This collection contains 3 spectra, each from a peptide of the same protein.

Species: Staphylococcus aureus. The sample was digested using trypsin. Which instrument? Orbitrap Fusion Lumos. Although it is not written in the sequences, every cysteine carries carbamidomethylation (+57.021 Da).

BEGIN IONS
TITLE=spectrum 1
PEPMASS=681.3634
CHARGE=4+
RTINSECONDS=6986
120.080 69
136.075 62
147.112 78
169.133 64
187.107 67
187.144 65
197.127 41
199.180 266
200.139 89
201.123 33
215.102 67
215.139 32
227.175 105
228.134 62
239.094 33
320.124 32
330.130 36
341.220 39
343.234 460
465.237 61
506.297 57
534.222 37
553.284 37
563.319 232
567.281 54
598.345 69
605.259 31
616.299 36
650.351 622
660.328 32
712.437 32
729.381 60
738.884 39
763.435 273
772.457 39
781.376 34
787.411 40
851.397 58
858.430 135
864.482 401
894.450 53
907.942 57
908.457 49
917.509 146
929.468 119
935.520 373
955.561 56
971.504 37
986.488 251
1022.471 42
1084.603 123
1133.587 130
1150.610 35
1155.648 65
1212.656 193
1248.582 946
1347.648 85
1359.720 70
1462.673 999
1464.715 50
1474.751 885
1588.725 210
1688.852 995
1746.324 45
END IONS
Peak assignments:
1688.852  b15
1474.751  b13
650.351  y6
343.234  y3
864.482  y8
935.520  y9
763.435  y7
199.180  a2
563.319  y5
1212.656  b11
917.509  y9-H2O
1084.603  b9
227.175  b2
147.112  y1
1359.720  b12
598.345  internal PLHHL
120.080  imm(F)
187.107  internal DV-CO
215.102  internal DV
187.144  internal TL-CO
169.133  internal PV-CO
136.075  imm(Y)
729.381  internal PLHHLM
506.297  y4
955.561  b8
197.127  internal PV
787.411  b14++
971.504  b18-H2O++
330.130  internal DVD
201.123  internal LS
215.139  internal TL
320.124  internal GFD
Possible sequences:
#1 LLPLHHLMEAGFDVDVATLSGYPVK (almost certain)

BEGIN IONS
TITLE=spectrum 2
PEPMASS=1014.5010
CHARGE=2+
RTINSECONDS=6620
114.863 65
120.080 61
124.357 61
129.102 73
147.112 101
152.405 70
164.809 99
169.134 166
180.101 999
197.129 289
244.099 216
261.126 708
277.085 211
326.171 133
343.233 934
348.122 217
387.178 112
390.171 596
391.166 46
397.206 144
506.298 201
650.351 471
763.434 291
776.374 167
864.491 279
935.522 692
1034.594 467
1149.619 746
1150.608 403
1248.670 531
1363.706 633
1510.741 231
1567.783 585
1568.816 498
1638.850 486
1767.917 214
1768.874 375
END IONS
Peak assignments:
343.233  y3
1149.619  y11
261.126  b2
935.522  y9
1363.706  y13
390.171  b3
1567.783  y15
1248.670  y12
1638.850  y16
650.351  y6
1034.594  y10
763.434  y7
197.129  b2-CH4SO
864.491  y8
348.122  internal M[+15.9949]EA
277.085  internal M[+15.9949]E
506.298  y4
397.206  b4-CH4SO
326.171  b3-CH4SO
147.112  y1
129.102  y1-H2O
120.080  imm(F)
Possible sequences:
#1 LM[+15.9949]EAGFDVDVATLSGYPVK (almost certain)

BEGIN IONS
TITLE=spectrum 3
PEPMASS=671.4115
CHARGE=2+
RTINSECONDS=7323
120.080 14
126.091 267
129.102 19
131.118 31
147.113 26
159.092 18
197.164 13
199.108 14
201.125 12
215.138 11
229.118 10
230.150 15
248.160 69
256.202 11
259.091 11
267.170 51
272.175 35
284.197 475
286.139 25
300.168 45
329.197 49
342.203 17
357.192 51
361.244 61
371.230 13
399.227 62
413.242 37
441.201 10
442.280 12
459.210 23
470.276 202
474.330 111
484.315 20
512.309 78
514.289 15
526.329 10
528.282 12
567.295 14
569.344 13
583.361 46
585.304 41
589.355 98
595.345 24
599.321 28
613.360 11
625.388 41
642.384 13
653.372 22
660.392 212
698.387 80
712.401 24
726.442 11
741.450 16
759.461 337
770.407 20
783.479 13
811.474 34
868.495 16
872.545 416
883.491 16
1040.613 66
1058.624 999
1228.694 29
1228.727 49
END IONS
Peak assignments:
1058.624  y9
284.197  b2
872.545  y8
759.461  y7
126.091  imm(K(ac)-NH3)
660.392  y6
470.276  b3
474.330  y4
589.355  y5
248.160  y2
1040.613  y9-H2O
361.244  y3
267.170  b2-NH3
357.192  internal K[+42.0106]W
329.197  internal K[+42.0106]W-CO
1228.727  y10
583.361  b4
300.168  internal WL
413.242  internal ADLL
272.175  internal WL-CO
147.113  y1
286.139  internal VAD
129.102  y1-H2O
159.092  imm(W)
342.203  internal DLL
741.450  y7-H2O
868.495  b7
230.150  y2-H2O
569.344  internal K[+42.0106]WLV
371.230  y7-H2O++
642.384  y6-H2O
201.125  internal DL-CO
442.280  a3
215.138  internal LT
256.202  a2
229.118  internal DL
Possible sequences:
#1 LK[+42.0106]WLVADLLTK (highly likely)

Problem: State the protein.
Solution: Protein/nucleic acid deglycase HchA (hchA, P64312).

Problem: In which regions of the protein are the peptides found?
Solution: LLPLHHLMEAGFDVDVATLSGYPVK (83-107), LMEAGFDVDVATLSGYPVK (89-107), LKWLVADLLTK (235-245).

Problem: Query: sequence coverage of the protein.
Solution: Of 292 residues, they cover 36 (12%).